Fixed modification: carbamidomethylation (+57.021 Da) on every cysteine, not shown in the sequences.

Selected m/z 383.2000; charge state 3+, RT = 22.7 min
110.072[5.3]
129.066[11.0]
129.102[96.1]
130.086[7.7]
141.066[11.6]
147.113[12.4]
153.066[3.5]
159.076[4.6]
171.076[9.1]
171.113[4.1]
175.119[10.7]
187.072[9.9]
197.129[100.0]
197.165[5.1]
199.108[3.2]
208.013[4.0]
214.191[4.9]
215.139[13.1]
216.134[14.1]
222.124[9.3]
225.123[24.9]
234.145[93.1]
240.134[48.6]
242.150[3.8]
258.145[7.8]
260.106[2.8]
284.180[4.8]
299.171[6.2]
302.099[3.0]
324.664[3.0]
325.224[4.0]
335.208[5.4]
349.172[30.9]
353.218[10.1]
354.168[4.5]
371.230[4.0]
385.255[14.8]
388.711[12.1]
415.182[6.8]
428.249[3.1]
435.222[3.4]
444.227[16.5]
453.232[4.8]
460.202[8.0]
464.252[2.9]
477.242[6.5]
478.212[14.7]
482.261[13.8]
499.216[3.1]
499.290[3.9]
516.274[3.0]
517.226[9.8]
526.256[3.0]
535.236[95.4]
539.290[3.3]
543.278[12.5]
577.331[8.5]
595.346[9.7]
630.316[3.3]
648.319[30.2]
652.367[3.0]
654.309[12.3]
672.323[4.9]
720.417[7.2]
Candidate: ELEKIGEDSK
Confidence: 0.99
Runners-up: n/a
Mods: none; Elemental formula: C48H82N12O20; Calculated mass: 1146.5768 Da; Mass error: +1.2 ppm; Matched intensity: 68%; Organism: Homo sapiens; Neutral mass: 1146.578 Da; Order taken from the database: E1-L2
Fragment annotation: 129.102 (y(1)-H2O); 535.236 (y(5)); 234.145 (y(2)); 240.134 (internal EK-H2O); 349.172 (y(3)); 648.319 (y(6)); 225.123 (b(2)-H2O); 444.227 (y(8)-H2O 2+); 478.212 (y(4)); 216.134 (y(2)-H2O); 482.261 (b(4)-H2O); 215.139 (a(2)); 147.113 (y(1)); 388.711 (y(7) 2+); 353.218 (internal LEK-H2O); 187.072 (internal GE); 517.226 (y(5)-H2O); 595.346 (b(5)-H2O); 460.202 (y(4)-H2O); 258.145 (internal EK); 130.086 (y(1)-NH3); 415.182 (internal IGED); 453.232 (y(8) 2+); 159.076 (internal GE-CO); 354.168 (b(3)-H2O); 171.113 (internal IG); 371.230 (internal LEK); 428.249 (internal EKIG); 302.099 (internal GED); 652.367 (b(6)-H2O); 324.664 (y(6) 2+)

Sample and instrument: The sample analysed here came from Homo sapiens. The digesting enzyme was trypsin. Method used for fragmentation: HCD.